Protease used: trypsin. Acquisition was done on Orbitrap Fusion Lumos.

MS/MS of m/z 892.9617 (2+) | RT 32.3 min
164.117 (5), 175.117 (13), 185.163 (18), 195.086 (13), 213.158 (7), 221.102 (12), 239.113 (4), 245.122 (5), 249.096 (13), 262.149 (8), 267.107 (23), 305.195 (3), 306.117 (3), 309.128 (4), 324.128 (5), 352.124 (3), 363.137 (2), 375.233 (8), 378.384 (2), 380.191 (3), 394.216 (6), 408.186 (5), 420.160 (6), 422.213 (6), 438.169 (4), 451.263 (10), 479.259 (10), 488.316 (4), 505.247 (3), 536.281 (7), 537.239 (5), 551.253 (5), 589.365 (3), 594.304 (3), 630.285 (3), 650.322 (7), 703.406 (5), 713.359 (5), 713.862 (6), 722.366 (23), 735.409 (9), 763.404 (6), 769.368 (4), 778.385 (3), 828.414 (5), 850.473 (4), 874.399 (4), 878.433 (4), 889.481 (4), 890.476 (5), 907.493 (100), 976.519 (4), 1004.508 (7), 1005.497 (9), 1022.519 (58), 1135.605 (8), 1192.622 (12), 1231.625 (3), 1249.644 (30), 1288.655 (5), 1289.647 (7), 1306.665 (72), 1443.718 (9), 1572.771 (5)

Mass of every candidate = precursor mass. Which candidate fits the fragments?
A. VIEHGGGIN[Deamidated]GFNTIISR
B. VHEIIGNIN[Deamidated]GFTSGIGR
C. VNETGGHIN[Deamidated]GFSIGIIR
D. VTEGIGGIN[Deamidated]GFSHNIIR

(A)
Count of matched b and y ions: 22 for A, 5 for B, 1 for C and 1 for D.

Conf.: secure, 99%
Fragment ions: y8 907.493, y13 1306.665, y9 1022.519, y12 1249.644, internal EH 267.107, y14(2+) 722.366, a2 185.163, y1 175.117, internal HG 195.086, internal EH-H2O 249.096, y11 1192.622, a4 451.263, b4 479.259, y9-NH3 1005.497, a8 735.409, y14 1443.718, y3 375.233, y2 262.149, y10 1135.605, b2 213.158, y13-NH3 1289.647, b7 650.322, y9-H2O 1004.508, b5 536.281, y14-H2O(2+) iso1 713.862, b8 763.404, internal EHG 324.128, y2-NH3 245.122, y6 703.406, y13-H2O 1288.655, y14-H2O(2+) 713.359, y8-H2O iso1 890.476, y15 1572.771, y7 850.473, y8-H2O 889.481, internal EH-CO 239.113, y4 488.316, b9 878.433, internal HGGG 309.128, internal EHG-H2O 306.117, internal IEH 380.191, y12-H2O 1231.625, y5 589.365